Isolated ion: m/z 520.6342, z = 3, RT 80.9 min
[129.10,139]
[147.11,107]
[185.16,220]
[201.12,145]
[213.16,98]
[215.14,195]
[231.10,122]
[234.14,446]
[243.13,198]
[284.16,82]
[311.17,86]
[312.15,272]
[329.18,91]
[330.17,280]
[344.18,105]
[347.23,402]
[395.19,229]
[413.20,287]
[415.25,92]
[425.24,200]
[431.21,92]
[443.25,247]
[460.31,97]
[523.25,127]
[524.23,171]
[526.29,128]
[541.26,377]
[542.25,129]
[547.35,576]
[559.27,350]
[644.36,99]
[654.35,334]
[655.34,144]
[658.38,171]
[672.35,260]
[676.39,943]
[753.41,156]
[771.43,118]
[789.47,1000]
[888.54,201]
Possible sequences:
  QSLTEIVIESIISK | firm, 99%
Formula: C69H122N16O24
Calculated monoisotopic mass: 1558.8818 Da
Precursor error: -0.7 ppm
Annotation: 129.10: y1-18; 147.11: y1; 185.16: int. IV-28; 201.12: int. SL; 213.16: int. IV; 215.14: int. LT; 231.10: int. TE; 234.14: y2; 243.13: int. EI; 311.17: b3-18; 312.15: b3-17; 329.18: b3; 330.17: int. IES; 344.18: int. LTE; 347.23: y3; 413.20: b4-17; 431.21: int. SLTE; 443.25: int. TEIV; 460.31: y4; 541.26: b5-18; 547.35: y5; 559.27: b5; 644.36: a6; 654.35: b6-18; 658.38: y6-18; 672.35: b6; 676.39: y6; 753.41: b7-18; 789.47: y7; 888.54: y8

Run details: The biological material was derived from Maribacter sp. MAR_2009_72. Sample conditions: strain: MAR_2009_72 (DSM 29384); material: cells; medium: HaHa_100V with 0.3 g/L casamino acids; treatment: galactose; dose: 2 g/L; time: harvest at OD600 0.25. Protease for the digest: trypsin. Setup: Q Exactive HF, HCD.